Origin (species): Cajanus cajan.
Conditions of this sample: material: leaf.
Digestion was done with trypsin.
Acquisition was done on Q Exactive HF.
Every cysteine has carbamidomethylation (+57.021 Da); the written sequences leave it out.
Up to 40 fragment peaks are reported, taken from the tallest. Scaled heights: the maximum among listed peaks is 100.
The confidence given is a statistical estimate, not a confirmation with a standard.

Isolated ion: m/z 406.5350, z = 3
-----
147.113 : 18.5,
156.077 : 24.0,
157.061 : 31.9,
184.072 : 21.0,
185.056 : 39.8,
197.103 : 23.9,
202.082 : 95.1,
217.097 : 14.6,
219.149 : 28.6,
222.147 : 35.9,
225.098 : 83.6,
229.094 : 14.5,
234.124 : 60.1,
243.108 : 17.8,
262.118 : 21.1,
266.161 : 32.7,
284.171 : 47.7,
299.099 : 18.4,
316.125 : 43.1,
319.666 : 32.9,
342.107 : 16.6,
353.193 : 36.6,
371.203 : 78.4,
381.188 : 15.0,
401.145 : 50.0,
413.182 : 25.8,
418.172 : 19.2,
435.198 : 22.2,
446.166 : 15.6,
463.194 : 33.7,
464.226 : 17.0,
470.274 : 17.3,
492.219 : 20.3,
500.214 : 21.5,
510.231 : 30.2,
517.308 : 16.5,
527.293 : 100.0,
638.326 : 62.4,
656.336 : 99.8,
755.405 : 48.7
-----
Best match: SNNFVEGVSHK - 0.99
PTMs: none; Molecular formula: C52H80N16O18; Calculated mass: 1216.5836 Da; Matched intensity: 75%; Backbone bonds with an ion: 9 of 10; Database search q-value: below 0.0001; Precursor neutral mass: 1216.583 Da; Stretches of unproven order: S1-N2
Peaks accounted for:
- y1, 147.113
- b2-H2O, 184.072
- b2-NH3, 185.056
- internal-SH-CO, 197.103
- b2, 202.082
- internal-SH, 225.098
- internal-NN, 229.094
- internal-NF-CO, 234.124
- internal-NF, 262.118
- y2-H2O, 266.161
- y2, 284.171
- b3-NH3, 299.099
- b3, 316.125
- y6-H2O^2, 319.666
- y3-H2O, 353.193
- y3, 371.203
- internal-GVSH, 381.188
- a4, 435.198
- b4-NH3, 446.166
- b4, 463.194
- y4, 470.274
- y5, 527.293
- y6-H2O, 638.326
- y6, 656.336
- y7, 755.405